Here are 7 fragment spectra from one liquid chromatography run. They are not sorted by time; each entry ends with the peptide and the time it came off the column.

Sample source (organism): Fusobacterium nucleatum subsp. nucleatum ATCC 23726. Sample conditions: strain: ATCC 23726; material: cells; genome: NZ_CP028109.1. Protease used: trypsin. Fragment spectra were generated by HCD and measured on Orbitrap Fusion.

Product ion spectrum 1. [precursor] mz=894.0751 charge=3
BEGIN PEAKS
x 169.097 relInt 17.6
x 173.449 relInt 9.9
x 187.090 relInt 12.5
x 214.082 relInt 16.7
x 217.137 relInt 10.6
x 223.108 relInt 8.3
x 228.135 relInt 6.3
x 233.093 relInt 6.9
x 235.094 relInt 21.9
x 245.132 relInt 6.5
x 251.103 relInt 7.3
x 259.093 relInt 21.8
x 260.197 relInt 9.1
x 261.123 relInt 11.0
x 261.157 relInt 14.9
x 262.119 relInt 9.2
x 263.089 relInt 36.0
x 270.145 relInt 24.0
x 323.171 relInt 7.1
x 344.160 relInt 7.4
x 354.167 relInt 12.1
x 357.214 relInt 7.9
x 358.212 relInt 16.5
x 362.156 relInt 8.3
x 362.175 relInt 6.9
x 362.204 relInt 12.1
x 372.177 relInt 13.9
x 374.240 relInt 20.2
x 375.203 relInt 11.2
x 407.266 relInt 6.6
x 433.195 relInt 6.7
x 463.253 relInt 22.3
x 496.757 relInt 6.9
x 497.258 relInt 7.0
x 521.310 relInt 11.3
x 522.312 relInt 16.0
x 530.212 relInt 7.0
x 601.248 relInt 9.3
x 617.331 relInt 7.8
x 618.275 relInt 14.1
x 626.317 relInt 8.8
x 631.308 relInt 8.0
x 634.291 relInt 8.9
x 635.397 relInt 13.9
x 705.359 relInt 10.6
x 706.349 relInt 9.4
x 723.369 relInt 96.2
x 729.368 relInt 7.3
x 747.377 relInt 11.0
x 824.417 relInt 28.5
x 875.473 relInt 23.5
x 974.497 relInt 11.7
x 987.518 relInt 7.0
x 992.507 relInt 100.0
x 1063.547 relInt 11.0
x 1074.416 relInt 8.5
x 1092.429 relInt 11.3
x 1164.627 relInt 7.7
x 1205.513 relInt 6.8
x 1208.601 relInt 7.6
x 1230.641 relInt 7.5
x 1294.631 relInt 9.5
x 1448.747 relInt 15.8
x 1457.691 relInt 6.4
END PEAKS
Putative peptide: MMVANATGC(cam)SSIYSGSAPATPYTTNK - very strong
Peak identities: 992.507 y9, 723.369 y6, 263.089 b2, 824.417 y7, 270.145 int PAT, 463.253 y4, 235.094 a2, 169.097 int AP, 261.157 y2, 618.275 b6, 362.204 y3, 974.497 y9-H2O, 1092.429 b11-H2O, 261.123 int PY, 1063.547 y10, 705.359 y6-H2O, 1294.631 y13, 706.349 y6-NH3, 601.248 b6-NH3, 626.317 y5, 223.108 int YS-CO, 362.156 b3, 631.308 int PATPYT, 344.160 int NATG, 251.103 int YS, 530.212 b5-NH3, 497.258 y9++ isotope, 496.757 y9++, 233.093 int YS-H2O, 362.175 int TPY, 1205.513 b12-H2O, 433.195 b4, 1457.691 y14
tR = 73.6 min

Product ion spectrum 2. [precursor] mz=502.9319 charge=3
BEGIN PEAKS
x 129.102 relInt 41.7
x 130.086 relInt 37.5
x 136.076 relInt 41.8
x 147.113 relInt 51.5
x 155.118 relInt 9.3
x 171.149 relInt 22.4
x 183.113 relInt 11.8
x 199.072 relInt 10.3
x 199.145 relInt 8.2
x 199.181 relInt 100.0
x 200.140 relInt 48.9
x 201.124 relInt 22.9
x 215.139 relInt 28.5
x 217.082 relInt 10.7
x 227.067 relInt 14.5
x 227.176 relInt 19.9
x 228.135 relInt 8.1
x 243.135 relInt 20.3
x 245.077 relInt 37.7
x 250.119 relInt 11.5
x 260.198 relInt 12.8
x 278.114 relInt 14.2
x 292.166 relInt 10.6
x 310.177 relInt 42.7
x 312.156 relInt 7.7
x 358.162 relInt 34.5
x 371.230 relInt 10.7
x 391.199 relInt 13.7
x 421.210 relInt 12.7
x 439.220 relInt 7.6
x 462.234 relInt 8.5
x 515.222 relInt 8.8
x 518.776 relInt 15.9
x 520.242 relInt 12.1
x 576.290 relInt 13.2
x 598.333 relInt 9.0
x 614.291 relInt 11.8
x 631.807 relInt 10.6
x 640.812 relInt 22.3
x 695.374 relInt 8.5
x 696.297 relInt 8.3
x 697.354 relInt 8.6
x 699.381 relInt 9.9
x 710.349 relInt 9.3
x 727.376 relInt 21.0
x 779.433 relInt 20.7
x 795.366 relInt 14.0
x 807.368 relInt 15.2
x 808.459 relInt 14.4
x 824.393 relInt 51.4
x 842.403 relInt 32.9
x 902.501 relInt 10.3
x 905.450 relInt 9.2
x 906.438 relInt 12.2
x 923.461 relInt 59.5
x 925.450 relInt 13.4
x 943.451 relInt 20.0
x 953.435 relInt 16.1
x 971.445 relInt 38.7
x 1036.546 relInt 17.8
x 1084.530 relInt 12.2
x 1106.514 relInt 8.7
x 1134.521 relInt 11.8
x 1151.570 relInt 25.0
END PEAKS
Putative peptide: LLEDIVNRDEYK - very strong
Peak identities: 199.181 a2, 923.461 y7, 147.113 y1, 824.393 y6, 310.177 y2, 136.076 imm Y, 129.102 y1-H2O, 245.077 int ED, 130.086 y1-NH3, 358.162 int LED, 215.139 int LE-CO, 1151.570 y9, 640.812 y10++, 779.433 b7-H2O, 243.135 int LE, 227.176 b2, 1036.546 y8, 518.776 y8++, 807.368 y6-NH3, 227.067 int ED-H2O, 576.290 y9++, 421.210 y3-H2O, 906.438 y7-NH3, 217.082 int ED-CO, 631.807 y10-H2O++, 292.166 y2-H2O, 710.349 y5, 905.450 y7-H2O, 515.222 int NRDE, 697.354 y11++, 462.234 y7++, 439.220 y3
tR = 68.1 min

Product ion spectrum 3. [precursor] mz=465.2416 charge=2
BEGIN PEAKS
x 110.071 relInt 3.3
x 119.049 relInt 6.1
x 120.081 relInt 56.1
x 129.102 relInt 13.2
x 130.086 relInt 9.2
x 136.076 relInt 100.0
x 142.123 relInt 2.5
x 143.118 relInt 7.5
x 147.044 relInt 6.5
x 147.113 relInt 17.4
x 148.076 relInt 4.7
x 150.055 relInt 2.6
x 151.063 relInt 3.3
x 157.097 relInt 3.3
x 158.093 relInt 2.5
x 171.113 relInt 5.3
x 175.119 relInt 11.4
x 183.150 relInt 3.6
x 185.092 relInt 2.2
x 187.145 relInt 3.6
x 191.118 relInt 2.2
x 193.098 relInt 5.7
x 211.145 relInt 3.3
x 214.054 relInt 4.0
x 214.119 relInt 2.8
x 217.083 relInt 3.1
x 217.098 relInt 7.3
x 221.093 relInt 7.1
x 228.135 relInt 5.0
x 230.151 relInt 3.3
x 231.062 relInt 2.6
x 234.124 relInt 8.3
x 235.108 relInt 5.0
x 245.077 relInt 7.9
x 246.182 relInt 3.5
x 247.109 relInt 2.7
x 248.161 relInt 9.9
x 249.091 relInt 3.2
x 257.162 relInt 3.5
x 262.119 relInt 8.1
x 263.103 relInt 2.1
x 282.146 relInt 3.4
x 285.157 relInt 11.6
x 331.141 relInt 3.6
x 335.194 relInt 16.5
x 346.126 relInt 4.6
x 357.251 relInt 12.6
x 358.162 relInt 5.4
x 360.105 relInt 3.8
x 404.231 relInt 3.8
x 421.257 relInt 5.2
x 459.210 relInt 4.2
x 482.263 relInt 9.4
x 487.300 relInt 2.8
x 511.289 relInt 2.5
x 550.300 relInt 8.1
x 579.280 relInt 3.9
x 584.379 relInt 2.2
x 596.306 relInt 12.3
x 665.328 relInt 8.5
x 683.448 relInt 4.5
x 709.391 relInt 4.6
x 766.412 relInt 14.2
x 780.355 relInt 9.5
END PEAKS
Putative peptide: YGINFSTK - very strong
Peak identities: 136.076 imm Y, 120.081 imm F, 147.113 y1, 335.194 y3, 766.412 y7, 129.102 y1-H2O, 596.306 y5, 285.157 int GIN, 248.161 y2, 482.263 y4, 130.086 y1-NH3, 234.124 int NF-CO, 262.119 int NF, 143.118 int GI-CO, 217.098 int FS-H2O, 221.093 b2, 193.098 a2, 171.113 int GI, 228.135 int IN, 235.108 int FS, 709.391 y6, 579.280 y5-NH3, 230.151 y2-H2O
Looks chimeric with: FDDEFVR, 2+, precursor 464.21. Ions: 175.119 y1, 263.103 b2, 421.257 y3, 550.300 y4, 665.328 y5, 780.355 y6
tR = 62.8 min

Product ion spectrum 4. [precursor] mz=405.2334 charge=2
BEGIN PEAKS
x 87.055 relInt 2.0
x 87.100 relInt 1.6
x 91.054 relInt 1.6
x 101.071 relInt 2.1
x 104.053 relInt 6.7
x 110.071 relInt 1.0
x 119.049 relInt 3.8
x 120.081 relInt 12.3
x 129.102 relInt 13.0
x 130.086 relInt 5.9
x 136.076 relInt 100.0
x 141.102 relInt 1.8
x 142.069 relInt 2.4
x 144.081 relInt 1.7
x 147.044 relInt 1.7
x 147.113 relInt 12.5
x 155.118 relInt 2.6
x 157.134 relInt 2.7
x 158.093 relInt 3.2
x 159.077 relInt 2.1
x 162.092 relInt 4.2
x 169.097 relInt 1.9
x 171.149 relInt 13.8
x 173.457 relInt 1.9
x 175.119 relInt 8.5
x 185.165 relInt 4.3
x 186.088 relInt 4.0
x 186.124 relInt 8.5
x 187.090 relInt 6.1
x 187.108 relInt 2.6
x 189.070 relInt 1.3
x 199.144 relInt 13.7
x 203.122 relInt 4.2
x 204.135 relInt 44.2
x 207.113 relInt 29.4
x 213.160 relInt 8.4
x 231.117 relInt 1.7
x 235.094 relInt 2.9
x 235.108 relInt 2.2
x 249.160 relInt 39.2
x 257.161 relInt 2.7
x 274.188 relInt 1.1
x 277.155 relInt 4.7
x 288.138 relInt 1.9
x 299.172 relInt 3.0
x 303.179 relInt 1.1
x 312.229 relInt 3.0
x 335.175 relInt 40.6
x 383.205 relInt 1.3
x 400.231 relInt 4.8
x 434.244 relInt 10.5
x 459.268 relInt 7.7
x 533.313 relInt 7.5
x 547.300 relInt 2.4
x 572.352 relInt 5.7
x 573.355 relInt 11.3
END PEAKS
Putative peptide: YIVVMGK - very strong
Peak identities: 136.076 imm Y, 204.135 y2, 335.175 y3, 249.160 a2, 171.149 int VV-CO, 199.144 int VV, 129.102 y1-H2O, 147.113 y1, 434.244 y4, 186.124 y2-H2O, 213.160 int IV, 533.313 y5, 104.053 imm M, 130.086 y1-NH3, 277.155 b2, 185.165 int IV-CO, 203.122 int VM-CO, 312.229 int IVV, 187.108 y2-NH3, 288.138 int VMG, 231.117 int VM, 189.070 int MG
tR = 57.7 min

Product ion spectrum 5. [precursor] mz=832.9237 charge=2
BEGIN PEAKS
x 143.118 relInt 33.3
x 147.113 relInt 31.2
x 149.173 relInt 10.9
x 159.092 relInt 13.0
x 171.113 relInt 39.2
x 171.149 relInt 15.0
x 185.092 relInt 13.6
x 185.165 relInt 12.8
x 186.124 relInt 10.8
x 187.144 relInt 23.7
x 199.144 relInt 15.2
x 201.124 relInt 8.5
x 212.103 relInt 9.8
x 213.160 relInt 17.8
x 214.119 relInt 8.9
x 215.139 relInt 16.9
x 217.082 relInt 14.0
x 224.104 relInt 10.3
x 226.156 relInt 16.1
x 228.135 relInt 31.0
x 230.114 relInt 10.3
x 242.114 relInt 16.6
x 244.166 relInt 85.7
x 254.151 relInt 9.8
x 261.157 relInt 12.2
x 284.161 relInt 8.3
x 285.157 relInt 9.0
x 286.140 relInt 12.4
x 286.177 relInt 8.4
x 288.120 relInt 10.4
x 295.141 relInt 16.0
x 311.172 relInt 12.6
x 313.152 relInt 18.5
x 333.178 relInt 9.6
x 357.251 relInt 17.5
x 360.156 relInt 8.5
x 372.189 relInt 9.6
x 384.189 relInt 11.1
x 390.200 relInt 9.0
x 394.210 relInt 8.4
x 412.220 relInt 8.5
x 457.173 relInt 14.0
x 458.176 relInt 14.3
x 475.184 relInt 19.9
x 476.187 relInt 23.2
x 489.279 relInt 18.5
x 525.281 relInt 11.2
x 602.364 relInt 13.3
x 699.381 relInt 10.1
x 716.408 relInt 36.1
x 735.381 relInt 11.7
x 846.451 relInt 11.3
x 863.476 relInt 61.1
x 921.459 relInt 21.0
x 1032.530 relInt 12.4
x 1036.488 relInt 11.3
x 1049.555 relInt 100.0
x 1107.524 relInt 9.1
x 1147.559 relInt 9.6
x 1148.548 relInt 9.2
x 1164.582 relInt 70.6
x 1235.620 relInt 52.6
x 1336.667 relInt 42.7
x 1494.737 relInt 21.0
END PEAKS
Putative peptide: VAGTTADWFNIRGEK - very strong
Peak identities: 1049.555 y8, 1164.582 y9, 863.476 y7, 1235.620 y10, 1336.667 y11, 171.113 b2, 716.408 y6, 143.118 a2, 147.113 y1, 228.135 b3, 1494.737 y13, 489.279 y4, 602.364 y5, 159.092 imm W, 311.172 b4-H2O, 1032.530 y8-NH3, 846.451 y7-NH3, 525.281 y8++, 288.120 int TAD, 230.114 int AGT, 699.381 y6-NH3, 212.103 int AGT-H2O, 1147.559 y9-NH3, 333.178 y3, 412.220 b5-H2O
tR = 78.1 min

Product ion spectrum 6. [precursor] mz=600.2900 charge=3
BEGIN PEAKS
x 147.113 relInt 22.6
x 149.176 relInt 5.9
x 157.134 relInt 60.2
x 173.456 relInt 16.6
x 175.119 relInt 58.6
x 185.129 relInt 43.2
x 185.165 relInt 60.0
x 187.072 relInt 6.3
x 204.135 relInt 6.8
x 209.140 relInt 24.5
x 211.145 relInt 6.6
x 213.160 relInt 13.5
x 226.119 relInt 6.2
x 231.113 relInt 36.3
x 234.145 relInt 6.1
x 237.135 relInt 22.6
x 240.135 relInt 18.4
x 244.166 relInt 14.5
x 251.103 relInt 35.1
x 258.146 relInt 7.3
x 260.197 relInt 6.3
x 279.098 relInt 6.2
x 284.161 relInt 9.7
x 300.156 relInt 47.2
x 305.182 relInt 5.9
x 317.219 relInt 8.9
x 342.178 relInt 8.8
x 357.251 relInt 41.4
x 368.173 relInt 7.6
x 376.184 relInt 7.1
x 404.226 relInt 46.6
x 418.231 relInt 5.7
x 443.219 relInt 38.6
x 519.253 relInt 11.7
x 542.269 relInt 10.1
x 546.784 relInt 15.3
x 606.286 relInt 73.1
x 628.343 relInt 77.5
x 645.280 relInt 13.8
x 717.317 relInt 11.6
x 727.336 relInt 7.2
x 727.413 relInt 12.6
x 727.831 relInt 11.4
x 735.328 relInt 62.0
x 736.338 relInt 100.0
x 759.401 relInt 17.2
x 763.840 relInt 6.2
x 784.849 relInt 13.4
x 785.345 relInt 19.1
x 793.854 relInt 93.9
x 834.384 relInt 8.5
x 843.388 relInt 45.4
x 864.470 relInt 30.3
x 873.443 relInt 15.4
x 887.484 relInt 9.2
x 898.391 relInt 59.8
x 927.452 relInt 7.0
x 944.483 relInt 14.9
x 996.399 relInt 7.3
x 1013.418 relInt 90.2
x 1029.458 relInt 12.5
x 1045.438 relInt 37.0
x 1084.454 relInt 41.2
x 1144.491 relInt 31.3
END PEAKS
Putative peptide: IVDGNRVPSSESDMHR - very strong
Peak identities: 736.338 y13++, 793.854 y14++, 185.165 a2, 175.119 y1, 843.388 y15++, 443.219 y3, 1045.438 y9, 785.345 y14-NH3++, 645.280 y5, 213.160 b2, 784.849 y14-H2O++, 727.831 y13-NH3++, 284.161 int VPS, 834.384 y15-H2O++, 727.336 y13-H2O++
tR = 38.1 min

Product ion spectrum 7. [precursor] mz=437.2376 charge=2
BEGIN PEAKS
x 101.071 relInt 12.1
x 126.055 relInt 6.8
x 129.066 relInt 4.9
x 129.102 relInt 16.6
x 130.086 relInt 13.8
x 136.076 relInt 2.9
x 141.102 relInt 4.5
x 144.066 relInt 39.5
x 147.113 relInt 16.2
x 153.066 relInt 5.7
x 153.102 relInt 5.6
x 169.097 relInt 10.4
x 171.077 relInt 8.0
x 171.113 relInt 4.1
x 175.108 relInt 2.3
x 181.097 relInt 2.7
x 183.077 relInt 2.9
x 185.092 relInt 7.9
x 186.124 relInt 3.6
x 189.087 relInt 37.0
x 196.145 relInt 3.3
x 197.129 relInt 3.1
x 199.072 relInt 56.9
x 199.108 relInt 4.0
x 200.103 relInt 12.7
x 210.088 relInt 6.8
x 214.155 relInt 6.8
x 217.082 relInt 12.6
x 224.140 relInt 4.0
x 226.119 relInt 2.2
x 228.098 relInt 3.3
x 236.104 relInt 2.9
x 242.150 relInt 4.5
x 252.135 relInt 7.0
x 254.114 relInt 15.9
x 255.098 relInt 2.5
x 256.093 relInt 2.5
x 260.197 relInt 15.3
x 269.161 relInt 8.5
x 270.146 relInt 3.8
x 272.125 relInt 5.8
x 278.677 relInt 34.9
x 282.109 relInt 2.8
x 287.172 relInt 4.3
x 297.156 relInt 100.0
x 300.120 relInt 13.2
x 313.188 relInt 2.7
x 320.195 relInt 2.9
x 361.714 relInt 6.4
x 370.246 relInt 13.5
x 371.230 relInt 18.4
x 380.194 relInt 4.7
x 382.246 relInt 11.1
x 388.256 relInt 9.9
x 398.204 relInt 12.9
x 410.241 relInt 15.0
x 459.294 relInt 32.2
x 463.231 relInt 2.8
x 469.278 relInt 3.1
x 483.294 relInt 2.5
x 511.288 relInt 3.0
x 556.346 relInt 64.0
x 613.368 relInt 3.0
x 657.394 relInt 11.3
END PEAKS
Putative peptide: DTTPAQIK - very strong
Peak identities: 297.156 int PAQ, 556.346 y5, 199.072 b2-H2O, 189.087 a2, 278.677 y5++, 459.294 y4, 371.230 y3-NH3, 129.102 y1-H2O, 147.113 y1, 260.197 y2, 410.241 int PAQI, 130.086 y1-NH3, 370.246 y3-H2O, 300.120 b3-H2O, 398.204 int TPAQ, 200.103 int AQ, 217.082 b2, 101.071 imm Q, 657.394 y6, 169.097 int PA, 388.256 y3, 252.135 int TPA-H2O, 214.155 int QI-CO, 141.102 int PA-CO, 242.150 int QI, 171.113 int TP-CO, 199.108 int TP, 270.146 int TPA, 320.195 y6-H2O++, 313.188 int AQI, 181.097 int TP-H2O
tR = 32.5 min